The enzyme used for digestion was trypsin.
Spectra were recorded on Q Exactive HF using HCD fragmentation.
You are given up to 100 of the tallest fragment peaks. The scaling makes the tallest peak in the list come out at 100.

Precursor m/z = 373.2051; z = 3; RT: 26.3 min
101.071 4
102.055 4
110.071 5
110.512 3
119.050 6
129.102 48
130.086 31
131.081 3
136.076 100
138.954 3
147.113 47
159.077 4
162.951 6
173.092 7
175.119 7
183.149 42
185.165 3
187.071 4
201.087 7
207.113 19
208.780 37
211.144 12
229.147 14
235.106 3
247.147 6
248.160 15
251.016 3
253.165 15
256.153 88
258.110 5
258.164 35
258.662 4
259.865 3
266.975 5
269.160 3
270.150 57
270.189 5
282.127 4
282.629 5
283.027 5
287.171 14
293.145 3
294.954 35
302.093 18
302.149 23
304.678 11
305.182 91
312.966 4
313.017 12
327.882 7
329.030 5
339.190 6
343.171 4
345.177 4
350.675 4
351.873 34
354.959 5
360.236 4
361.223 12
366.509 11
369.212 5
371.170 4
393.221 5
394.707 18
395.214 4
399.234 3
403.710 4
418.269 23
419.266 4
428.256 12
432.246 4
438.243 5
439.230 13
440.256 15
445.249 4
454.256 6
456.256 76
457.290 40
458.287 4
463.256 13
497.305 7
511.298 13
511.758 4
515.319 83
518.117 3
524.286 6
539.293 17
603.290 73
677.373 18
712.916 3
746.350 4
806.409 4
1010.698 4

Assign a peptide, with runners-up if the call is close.
LREGM[Oxidation]PIGTK
ID confidence: secure, 99%

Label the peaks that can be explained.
{"y(1) +K": 147.113, "y(2) +T": 248.160, "y(3) +G": 305.182, "y(4) +I": 418.269, "y(5) +P": 515.319, "y(5)++": 258.164, "b(2) +LR": 270.189, "b(3) +E": 399.234, "b(4) +G": 456.256, "b(5) +M[Oxidation]": 603.290, "b(5)++": 302.149, "b(6)++ +P": 350.675, "y(1)-H2O": 129.102, "y(1)-NH3": 130.086, "y(3)-H2O": 287.171, "y(5)-H2O": 497.305, "b(2)-NH3": 253.165, "b(4)-H2O": 438.243, "b(4)-NH3": 439.230, "b(5)-CH4SO": 539.293, "b(5)-H2O++": 293.145, "precursor-CH4SO+++": 351.873, "internal REG": 343.171, "internal PIGT": 369.212, "imm(E)": 102.055}

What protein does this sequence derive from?
Large ribosomal subunit protein uL5 (rplE, A0A3S6QMI5, Liquorilactobacillus hordei), residues 80 to 89.

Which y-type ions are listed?
y1, y2, y3, y4 and y5.